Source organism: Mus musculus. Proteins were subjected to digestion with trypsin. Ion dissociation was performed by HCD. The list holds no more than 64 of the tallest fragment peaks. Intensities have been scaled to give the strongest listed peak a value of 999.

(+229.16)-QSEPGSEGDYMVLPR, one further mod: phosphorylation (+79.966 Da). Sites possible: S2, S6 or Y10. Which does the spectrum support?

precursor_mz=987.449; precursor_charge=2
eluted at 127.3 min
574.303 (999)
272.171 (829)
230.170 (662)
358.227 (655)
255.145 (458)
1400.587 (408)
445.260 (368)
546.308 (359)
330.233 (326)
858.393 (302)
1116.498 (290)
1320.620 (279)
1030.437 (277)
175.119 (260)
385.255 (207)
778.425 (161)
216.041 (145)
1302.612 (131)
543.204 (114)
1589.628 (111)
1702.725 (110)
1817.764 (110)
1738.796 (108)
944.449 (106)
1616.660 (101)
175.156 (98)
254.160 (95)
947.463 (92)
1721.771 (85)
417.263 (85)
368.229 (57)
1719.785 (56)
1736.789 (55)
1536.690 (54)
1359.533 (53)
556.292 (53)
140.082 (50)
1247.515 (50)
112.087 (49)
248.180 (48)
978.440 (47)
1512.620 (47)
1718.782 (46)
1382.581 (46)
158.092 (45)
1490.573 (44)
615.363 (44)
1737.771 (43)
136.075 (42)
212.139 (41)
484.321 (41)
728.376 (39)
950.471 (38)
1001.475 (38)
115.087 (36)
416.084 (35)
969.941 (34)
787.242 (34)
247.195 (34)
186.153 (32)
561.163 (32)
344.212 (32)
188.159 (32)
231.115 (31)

Assigned site Y10: (+229.16)-QSEPGSEGDY(+79.97)MVLPR. A fit to y6 at 858.393, y8 at 1030.437 and b9 at 1116.498 is obtained with Y10 and not with S6. Putting the modification on Y10 matches b2 at 445.260, b3 at 574.303 and y12 at 1400.587; putting it on S2 does not.

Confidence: very high, 99%
Fragment ions:
* 112.09 = immonium R-NH3
* 136.08 = immonium Y
* 158.09 = y1-NH3
* 175.12 = y1
* 216.04 = immonium Y(ph)
* 230.17 = tag ion
* 231.12 = internal MV
* 254.16 = y2-H2O
* 255.15 = y2-NH3
* 272.17 = y2
* 330.23 = a1
* 358.23 = b1
* 368.23 = y3-NH3
* 385.26 = y3
* 416.08 = internal GDY(+79.97)
* 417.26 = a2
* 445.26 = b2
* 484.32 = y4
* 543.20 = internal PGSEGD
* 546.31 = a3
* 556.29 = b3-H2O
* 574.30 = b3
* 615.36 = y5
* 728.38 = b5
* 858.39 = y6
* 944.45 = b7
* 978.44 = prec-H2O²⁺
* 1001.48 = b8
* 1030.44 = y8
* 1116.50 = b9
* 1359.53 = b10
* 1382.58 = y12-H2O
* 1400.59 = y12
* 1490.57 = b11
* 1589.63 = b12
* 1616.66 = y14
* 1702.73 = b13